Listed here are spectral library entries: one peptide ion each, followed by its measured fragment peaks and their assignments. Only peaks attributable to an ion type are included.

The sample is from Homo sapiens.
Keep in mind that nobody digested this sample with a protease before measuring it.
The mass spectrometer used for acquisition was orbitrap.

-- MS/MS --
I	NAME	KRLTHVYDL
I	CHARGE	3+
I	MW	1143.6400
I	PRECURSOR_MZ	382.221
m/z | intensity | Annotation
132.102 | 14.82 | y1
136.076 | 42.70 | imm. Y
237.136 | 2.01 | HV internal
247.130 | 3.74 | y2
279.098 | 2.46 | YD internal
285.205 | 1.83 | b2
309.697 | 4.22 | b5-H2O++
359.231 | 1.93 | b6-H2O++
359.722 | 3.84 | b6-NH3++
471.344 | 1.69 | a4
481.327 | 1.84 | b4-H2O
482.313 | 2.38 | b4-NH3
499.337 | 1.60 | b4
608.400 | 51.71 | a5
618.390 | 2.11 | b5-H2O
619.368 | 33.28 | b5-NH3
636.396 | 100.00 | b5
707.473 | 83.64 | a6
735.467 | 31.98 | b6
1013.553 | 9.00 | b8
Probability correct: 99%